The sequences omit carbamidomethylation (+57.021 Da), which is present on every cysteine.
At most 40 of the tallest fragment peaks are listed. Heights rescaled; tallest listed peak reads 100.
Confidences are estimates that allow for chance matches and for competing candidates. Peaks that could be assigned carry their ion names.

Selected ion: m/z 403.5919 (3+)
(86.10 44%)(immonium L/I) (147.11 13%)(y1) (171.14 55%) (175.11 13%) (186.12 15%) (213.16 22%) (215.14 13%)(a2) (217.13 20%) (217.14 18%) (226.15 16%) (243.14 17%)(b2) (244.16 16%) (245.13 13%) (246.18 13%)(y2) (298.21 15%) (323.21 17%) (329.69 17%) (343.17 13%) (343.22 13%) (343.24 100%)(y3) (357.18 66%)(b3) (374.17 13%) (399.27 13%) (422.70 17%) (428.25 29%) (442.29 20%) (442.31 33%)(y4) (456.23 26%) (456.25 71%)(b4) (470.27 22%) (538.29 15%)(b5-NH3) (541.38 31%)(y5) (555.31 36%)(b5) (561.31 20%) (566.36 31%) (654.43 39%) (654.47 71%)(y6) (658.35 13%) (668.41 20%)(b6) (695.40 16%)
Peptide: IENVVLVVPVK
Confidence: 99%
Modifications: none; Formula: C57H101N13O15; Precursor mass error: -0.1 ppm; Backbone bonds with an ion: 9 of 10; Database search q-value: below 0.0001; From protein: Xaa-Pro aminopeptidase 1 (XPNPEP1, Q9NQW7); Taxon: Homo sapiens; Order taken from the database: I1-E2

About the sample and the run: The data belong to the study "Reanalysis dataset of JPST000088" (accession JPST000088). Taxon: Homo sapiens. Proteolytic enzyme: trypsin. Instrument for these spectra: TripleTOF 5600.